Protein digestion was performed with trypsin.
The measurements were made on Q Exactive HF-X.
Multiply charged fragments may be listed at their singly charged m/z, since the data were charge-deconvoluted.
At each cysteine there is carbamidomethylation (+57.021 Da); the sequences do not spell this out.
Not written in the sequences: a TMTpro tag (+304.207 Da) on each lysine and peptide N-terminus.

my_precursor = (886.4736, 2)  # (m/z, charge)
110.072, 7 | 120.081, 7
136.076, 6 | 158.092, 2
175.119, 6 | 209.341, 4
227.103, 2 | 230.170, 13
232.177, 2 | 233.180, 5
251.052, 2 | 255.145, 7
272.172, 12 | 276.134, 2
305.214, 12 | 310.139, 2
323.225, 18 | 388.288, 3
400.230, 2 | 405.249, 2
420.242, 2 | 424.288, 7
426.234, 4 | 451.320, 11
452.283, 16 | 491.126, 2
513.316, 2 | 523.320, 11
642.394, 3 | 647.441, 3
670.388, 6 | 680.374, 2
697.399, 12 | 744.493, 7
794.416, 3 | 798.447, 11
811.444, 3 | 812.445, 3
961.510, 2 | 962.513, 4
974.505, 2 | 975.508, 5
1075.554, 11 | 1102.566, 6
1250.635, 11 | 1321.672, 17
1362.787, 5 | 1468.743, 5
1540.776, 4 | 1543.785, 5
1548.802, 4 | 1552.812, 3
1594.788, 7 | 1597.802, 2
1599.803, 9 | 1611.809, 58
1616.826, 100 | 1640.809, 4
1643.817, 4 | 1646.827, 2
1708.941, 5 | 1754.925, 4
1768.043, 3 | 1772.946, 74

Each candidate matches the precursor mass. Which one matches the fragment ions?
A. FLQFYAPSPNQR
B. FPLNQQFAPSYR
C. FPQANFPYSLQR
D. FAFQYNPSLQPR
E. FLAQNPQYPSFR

Answer D: FAFQYNPSLQPR. Totals of matched b and y ions: 3 for A, 3 for B, 3 for C, 14 for D and 3 for E.

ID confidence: high
Annotated peaks: {"y1": 175.119, "y2": 272.172, "y3": 400.230, "y4": 513.316, "y6": 697.399, "y7": 811.444, "y8": 974.505, "y9": 1102.566, "b1": 452.283, "b2": 523.320, "b3": 670.388, "b4": 798.447, "b5": 961.510, "b6": 1075.554, "y1-NH3": 158.092, "y2-NH3": 255.145, "y6-NH3": 680.374, "y7-NH3": 794.416, "a1": 424.288, "a3": 642.394, "int. PSLQ": 426.234, "immonium F": 120.081, "immonium Y": 136.076, "tag ion": 305.214}